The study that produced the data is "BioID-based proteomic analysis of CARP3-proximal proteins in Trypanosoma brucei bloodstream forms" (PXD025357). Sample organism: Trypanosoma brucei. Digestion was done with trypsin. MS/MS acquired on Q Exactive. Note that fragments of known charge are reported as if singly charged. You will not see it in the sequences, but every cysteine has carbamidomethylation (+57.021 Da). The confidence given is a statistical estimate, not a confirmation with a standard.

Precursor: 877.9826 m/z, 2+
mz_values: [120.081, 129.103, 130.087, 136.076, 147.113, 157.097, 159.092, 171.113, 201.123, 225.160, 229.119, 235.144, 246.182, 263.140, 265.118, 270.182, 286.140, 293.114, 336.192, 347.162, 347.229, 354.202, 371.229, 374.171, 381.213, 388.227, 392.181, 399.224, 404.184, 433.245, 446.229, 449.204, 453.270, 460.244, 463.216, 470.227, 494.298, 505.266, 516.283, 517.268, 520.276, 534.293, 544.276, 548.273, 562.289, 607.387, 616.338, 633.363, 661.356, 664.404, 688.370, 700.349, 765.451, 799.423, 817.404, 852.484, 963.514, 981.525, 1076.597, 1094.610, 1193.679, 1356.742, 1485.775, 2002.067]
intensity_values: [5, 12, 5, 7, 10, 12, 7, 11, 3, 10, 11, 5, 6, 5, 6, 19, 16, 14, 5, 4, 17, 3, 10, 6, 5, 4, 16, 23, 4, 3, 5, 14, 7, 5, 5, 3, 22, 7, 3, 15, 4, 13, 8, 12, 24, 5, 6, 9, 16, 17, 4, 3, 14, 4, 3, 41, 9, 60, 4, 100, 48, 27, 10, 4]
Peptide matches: {"LGVEYVIESTGLFTVK": 0.99}
Elemental formula: C82H131N17O25; Calculated monoisotopic mass: 1753.9502 Da; Precursor error: +0.3 ppm; Explained intensity: 85%; Bonds covered: 14 of 15; Precursor neutral mass: 1753.951 Da; Order taken from the database: L1-G2
Peak annotations: {"1094.61": "y10", "981.53": "y9", "1193.68": "y11", "852.48": "y8", "1356.74": "y12", "562.29": "b5", "399.22": "b4", "494.30": "y4", "270.18": "b3", "664.40": "y6", "347.23": "y3", "392.18": "internal-VEY", "286.14": "internal-GVE", "661.36": "b6", "293.11": "internal-EY", "449.20": "internal-GVEY", "765.45": "y7", "534.29": "a5", "129.10": "y1-H2O", "157.10": "internal-GV", "229.12": "internal-VE", "171.11": "b2", "1485.78": "y13", "371.23": "a4", "147.11": "y1", "963.51": "y9-H2O", "633.36": "a6", "544.28": "b5-H2O", "136.08": "imm. Y", "505.27": "internal-EYVI", "265.12": "internal-EY-CO", "246.18": "y2", "374.17": "internal-VEY-H2O", "235.14": "internal-YV-CO", "263.14": "internal-YV", "130.09": "y1-NH3", "381.21": "b4-H2O", "607.39": "y5", "120.08": "imm. F", "1076.60": "y10-H2O", "201.12": "internal-TV"}